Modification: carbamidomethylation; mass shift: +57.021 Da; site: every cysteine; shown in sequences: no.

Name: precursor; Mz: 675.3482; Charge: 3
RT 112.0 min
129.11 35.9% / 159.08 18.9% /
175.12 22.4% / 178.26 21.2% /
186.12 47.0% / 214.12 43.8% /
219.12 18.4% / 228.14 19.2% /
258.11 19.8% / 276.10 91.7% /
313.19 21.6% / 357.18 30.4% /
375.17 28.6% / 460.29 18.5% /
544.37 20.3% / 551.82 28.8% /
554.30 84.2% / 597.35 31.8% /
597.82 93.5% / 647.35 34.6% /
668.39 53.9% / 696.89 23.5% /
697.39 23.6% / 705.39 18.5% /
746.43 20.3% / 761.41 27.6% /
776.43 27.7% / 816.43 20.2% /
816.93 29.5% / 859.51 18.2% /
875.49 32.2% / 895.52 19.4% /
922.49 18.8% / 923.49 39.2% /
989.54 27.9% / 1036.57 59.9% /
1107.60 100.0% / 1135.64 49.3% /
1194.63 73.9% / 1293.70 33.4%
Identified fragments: y1 at 175.12; int. VQ at 228.14; int. QE at 258.11; b3 at 276.10; int. VQE at 357.18; b4 at 375.17; y4 at 460.29; y10++ at 554.30; y5 at 597.35; y11++ at 597.82; y12++ at 647.35; y6 at 668.39; y13++ at 696.89; y13++ M+1 at 697.39; y14++ at 761.41; y15-H2O++ at 816.43; y15-NH3++ at 816.93; y8 at 895.52; y10 at 1107.60; y11 at 1194.63; y12 at 1293.70
Match: GAM[Oxidation]VQEVVSPDNIAHVVSR
P(correct): 0.99
Runners-up: n/a
Mods: oxidation on M3; Precursor mass error: +3.5 ppm; Share of listed intensity explained: 61%; Cleavages seen: 12 of 18; From protein: Chaperone protein ClpB (clpB, Q2K3T4); Location: 525-543; Organism: Rhizobium etli; Residues the ladder does not order: G1-M3, P10-D11, N12-I13, V16-S18

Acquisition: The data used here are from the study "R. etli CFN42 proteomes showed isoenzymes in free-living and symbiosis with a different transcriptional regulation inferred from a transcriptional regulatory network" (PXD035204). The sample analysed here came from Rhizobium etli CFN 42. Recorded for this sample: strain: CFN42; material: bacteroids from root nodules; setting: symbiosis with Phaseolus vulgaris; time: 18 days post-inoculation. Digestion protease: trypsin. Instrument used: LTQ. Fragmentation used: HCD.